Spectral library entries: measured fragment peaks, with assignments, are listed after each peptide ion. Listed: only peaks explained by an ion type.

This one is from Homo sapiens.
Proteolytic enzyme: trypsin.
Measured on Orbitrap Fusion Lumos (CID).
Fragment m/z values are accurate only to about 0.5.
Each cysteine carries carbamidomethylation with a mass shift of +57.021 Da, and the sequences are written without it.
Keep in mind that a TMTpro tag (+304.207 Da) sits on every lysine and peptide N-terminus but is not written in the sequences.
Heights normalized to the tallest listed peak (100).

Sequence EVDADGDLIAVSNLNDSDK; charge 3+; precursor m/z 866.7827
451.34 30 y_1
533.31 18 b_2
566.32 24 y_2
598.90 10 y_8(2+)
616.85 65 b_9(2+)
648.45 12 b_3 or y_9(2+)
652.40 100 b_10(2+)
701.86 70 b_11(2+)
745.44 31 b_12(2+)
768.44 26 y_4
834.45 10 b_5
858.97 18 b_14(2+)
882.52 74 y_5
883.48 15 y_5 13C
916.47 9 b_15(2+)
964.66 21 b_16-H2O(2+)
995.54 24 y_6
1006.54 24 b_7
1017.03 14 b_17(2+)
1092.59 10 y_7-NH3
1109.59 30 y_7
1110.60 11 y_7 13C
1119.64 26 b_8
1120.58 10 b_8 13C
1179.61 19 y_8-NH3
1196.65 45 y_8
1197.65 20 y_8 13C
1232.66 48 b_9
1233.67 19 b_9 13C
1295.64 9 y_9
1303.69 18 b_10
1304.71 12 b_10 13C
1366.73 16 y_10
1402.78 46 b_11
1403.75 20 b_11 13C
Est. probability: 99%

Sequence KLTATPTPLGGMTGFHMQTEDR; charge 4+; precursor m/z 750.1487
290.24 27 y_2
369.27 22 b_1(2+)
511.79 26 b_4(2+)
561.23 23 y_9(2+)
562.43 100 b_5(2+)
648.36 22 y_5
661.45 77 b_7(2+)
734.01 88 y_13(2+)
740.62 47 b_16(3+)
779.37 48 y_6
823.53 75 b_11(2+)
827.03 30 b_18(3+)
838.87 35 y_15(2+)
903.62 53 b_20(3+)
916.37 48 y_7
938.33 33 y_17(2+)
942.03 46 b_21(3+)
1120.49 31 y_9
1123.66 25 b_5
1221.45 30 y_10
1222.52 22 y_10 13C
Est. probability: 99%

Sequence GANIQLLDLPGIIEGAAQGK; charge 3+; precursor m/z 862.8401
451.45 41 y_1
452.33 7 y_1 13C
508.33 100 y_2
509.39 27 y_2 13C
565.33 7 b_8(2+)
619.40 9 y_3-NH3
636.41 29 y_3
660.40 6 b_4
672.85 15 y_11(2+)
707.48 28 y_4
708.43 13 y_4 13C
755.94 27 b_12(2+)
778.49 9 y_5
788.43 7 b_5
812.40 40 b_13(2+)
835.53 27 y_6
901.59 9 b_6
905.47 13 b_15(2+)
941.03 37 b_16(2+)
964.58 13 y_7
965.48 7 y_7 13C
976.56 33 b_17(2+)
1014.63 16 b_7
1069.09 46 b_19(2+)
1077.59 15 y_8
1078.62 11 y_8 13C
1129.66 12 b_8
1242.72 70 b_9
1344.77 10 y_11
1509.84 8 b_12
Est. probability: 99%